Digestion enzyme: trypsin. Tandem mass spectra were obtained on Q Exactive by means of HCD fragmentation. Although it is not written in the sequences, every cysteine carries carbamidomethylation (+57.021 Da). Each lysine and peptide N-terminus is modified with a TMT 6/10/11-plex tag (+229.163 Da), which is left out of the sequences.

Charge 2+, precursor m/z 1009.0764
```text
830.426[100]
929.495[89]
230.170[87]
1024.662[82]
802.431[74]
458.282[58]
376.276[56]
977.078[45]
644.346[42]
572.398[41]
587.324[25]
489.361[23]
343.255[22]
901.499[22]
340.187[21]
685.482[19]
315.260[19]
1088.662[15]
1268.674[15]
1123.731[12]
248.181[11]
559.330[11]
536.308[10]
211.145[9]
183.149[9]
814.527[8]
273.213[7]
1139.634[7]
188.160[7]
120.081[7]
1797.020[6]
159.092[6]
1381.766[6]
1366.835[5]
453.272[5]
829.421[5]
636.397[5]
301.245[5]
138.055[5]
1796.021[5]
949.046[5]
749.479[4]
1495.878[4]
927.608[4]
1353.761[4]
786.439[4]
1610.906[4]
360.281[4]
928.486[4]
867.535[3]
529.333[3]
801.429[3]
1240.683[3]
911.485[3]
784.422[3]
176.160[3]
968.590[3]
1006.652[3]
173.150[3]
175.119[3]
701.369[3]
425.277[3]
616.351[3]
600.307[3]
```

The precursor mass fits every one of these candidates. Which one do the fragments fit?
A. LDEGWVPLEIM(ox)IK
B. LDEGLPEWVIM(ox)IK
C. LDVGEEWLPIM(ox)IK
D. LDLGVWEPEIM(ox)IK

Answer A: LDEGWVPLEIM(ox)IK.

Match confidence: high
Peaks accounted for: y1 376.276, y2 489.361, y3 636.397, y4 749.479, y7 1088.662, b1 343.255, b2 458.282, b3 587.324, b4 644.346, b5 830.426, b6 929.495, b8 1139.634, b9 1268.674, b10 1381.766, y3-64 572.398, y4-64 685.482, y5-64 814.527, y6-64 927.608, y7-64 1024.662, y8-64 1123.731, y10-64 1366.835, y11-64 1495.878, y12-64 1610.906, b6-18 911.485, a1 315.260, a3 559.330, a4 616.351, a5 802.431, a6 901.499, a9 1240.683, a10 1353.761, parent-64^2 977.078, int PL-28 183.149, int PL 211.145, int PLE 340.187, int PLEI 453.272, int PLEIM(ox) 600.307, immonium W 159.092, tag ion 230.170